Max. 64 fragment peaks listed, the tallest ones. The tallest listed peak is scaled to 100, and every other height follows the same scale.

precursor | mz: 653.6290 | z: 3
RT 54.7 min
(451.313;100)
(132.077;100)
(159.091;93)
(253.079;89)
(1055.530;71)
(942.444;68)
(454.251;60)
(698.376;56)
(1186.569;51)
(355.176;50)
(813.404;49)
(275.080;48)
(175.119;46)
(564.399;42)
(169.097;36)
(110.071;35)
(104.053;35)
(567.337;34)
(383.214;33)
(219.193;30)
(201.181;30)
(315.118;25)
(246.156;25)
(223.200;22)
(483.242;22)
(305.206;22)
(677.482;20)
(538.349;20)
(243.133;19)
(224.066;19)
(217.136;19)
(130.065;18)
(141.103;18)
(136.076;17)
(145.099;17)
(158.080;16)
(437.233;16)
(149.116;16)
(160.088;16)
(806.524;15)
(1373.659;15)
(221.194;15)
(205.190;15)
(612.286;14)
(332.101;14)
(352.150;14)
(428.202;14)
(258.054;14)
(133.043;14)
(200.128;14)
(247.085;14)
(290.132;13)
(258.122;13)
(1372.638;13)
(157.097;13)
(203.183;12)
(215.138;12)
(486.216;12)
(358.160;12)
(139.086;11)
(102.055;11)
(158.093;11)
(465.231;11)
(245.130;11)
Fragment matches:
mz,ion
175.12,y1
246.16,y2
383.21,y3
454.25,y4
567.34,y5
698.38,y6
813.40,y7
942.44,y8
1055.53,y9
1186.57,y10
1372.64,y11
275.08,b2
332.10,b3
158.09,y1-NH3
258.05,b2-NH3
247.09,a2
141.10,int(PA-CO)
169.10,int(PA)
215.14,int(LE-CO)
217.14,int(ML-CO)
243.13,int(LE)
245.13,int(ML)
258.12,int(AW)
355.18,int(PAW)
358.16,int(LED)
486.22,int(PAWM)
102.06,immonium E
104.05,immonium M
110.07,immonium H
133.04,immonium C(cam)
159.09,immonium W
Interpretation: NC[+57.0215]GSPAWMLEDMLAHAR
Confidence in the match: 0.99
Mods: carbamidomethylation on C2
Calculated mass: 1957.8597 Da
Error: +2.8 ppm
Intensity explained: 54%
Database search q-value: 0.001
Protein match: Sphingomyelin phosphodiesterase (C7M84_010763, A0A423T323)
Precursor neutral mass: 1957.865 Da

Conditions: Species of origin: Penaeus vannamei. The sample: material: hepatopancreas; treatment: white spot syndrome virus infection; time: 12 h post infection. The protease used was trypsin. MS used: Q Exactive HF.